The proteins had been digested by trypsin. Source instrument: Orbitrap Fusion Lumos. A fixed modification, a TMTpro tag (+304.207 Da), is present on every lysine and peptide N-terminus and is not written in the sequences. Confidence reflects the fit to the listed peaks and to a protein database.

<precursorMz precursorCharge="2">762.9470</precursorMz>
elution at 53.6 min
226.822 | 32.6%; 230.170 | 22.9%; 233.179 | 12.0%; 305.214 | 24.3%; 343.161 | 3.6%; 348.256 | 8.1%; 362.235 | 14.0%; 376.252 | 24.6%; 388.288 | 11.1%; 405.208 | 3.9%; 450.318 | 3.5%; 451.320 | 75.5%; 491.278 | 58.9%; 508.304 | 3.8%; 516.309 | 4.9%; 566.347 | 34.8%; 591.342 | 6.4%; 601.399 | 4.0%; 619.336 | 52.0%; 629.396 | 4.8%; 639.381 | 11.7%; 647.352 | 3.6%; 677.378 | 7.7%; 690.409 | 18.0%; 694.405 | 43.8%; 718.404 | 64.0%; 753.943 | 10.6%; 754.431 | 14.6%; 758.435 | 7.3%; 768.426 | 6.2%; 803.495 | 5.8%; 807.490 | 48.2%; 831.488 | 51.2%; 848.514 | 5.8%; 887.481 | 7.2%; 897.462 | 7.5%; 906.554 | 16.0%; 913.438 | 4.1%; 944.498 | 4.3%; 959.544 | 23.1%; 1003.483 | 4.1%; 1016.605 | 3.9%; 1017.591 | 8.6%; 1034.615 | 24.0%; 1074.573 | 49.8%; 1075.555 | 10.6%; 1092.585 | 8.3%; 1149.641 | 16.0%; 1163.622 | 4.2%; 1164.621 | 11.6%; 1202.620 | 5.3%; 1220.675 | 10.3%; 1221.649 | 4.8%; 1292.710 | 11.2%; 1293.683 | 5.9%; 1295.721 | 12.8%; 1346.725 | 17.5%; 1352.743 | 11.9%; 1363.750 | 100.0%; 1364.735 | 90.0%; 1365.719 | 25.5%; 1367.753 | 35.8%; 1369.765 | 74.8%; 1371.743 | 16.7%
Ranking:
* ADQVLQDK (prob. 99%)
PTMs: only the fixed ones
Elemental formula: C54[13C]14H115N13[15N]4O21
Calculated mass: 1523.8805 Da
Matched intensity: 52%
Stretches of unproven order: none
Matched peaks: {"305.214": "tag ion", "343.161": "int(DQV)", "348.256": "a1", "376.252": "b1", "451.320": "y1", "491.278": "b2", "566.347": "y2", "591.342": "a3", "619.336": "b3", "677.378": "y3-NH3", "690.409": "a4", "694.405": "y3", "718.404": "b4", "753.943": "p-H2O²⁺", "754.431": "p-NH3²⁺", "803.495": "a5", "807.490": "y4", "831.488": "b5", "906.554": "y5", "959.544": "b6", "1016.605": "y6-H2O", "1017.591": "y6-NH3", "1034.615": "y6", "1074.573": "b7", "1149.641": "y7"}
Likely also present: GPGLEEGMK [z=2] - b3 516.309, b4 629.396, y3 639.381, b5 758.435, y4 768.426, b6 887.481, y5 897.462, b7 944.498, y8 1164.621